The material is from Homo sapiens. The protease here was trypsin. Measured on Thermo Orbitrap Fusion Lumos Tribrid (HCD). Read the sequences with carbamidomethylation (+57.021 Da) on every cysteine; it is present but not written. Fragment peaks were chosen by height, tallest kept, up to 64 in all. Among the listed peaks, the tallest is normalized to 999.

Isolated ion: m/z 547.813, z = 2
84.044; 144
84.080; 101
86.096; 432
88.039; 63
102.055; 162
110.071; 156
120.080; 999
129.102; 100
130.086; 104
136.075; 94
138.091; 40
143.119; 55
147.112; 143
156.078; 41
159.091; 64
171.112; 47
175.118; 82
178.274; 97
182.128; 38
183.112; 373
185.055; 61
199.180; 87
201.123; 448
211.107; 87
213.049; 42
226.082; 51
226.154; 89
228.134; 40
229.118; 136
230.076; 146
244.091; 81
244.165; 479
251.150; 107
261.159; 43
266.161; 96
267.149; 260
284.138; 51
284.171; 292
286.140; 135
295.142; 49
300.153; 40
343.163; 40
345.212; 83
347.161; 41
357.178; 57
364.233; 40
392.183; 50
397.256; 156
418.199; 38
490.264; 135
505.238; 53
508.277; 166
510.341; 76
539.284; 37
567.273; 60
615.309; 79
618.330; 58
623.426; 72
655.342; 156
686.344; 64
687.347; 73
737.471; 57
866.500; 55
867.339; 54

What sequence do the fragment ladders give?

At charge 2+, a precursor m/z of 547.813 gives a neutral mass of 1093.611 Da.

With water plus a proton (19.018) as the starting point, the y ladder from the C-terminus reads:
y1 147.112: +128.094 = K
y2 284.171: +137.059 = H
y3 397.256: +113.085 = L/I
y4 510.341: +113.085 = L/I
y5 623.426: +113.085 = L/I
y6 737.471: +114.045 = N
y7 866.500: +129.029 = E
Last y ion to MH+: 228.12 = a mass that would fit D + L/I, or E + V

Result: (228.12 Da)ENLLLHK, incomplete where a mass is shown. Mass does not tell L from I, so L stands for either.

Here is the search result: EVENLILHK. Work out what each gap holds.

EV accounts for the 228.12 gap (calc. 228.111).
The whole peptide comes to 1093.613 Da, against 1093.611 measured.

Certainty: firm, 99%
Peaks accounted for: a(2) 201.123 | imm. L/I 86.096 | y(2) 284.171 | y(2)-NH3 267.149 | a(1) 102.055 | imm. H 110.071 | y(3) 397.256 | imm. E-H2O 84.044 | y(1) 147.112 | b(2) 229.118 | y(1)-NH3 130.086 | imm. K-NH3 84.080 | y(1)-H2O 129.102 | y(2)-H2O 266.161 | b(2)-H2O 211.107 | y(4) 510.341 | y(5) 623.426 | b(5)-H2O 567.273 | internal ENL 357.178 | y(6) 737.471 | y(7) 866.500 | internal VEN 343.163 | internal ILH 364.233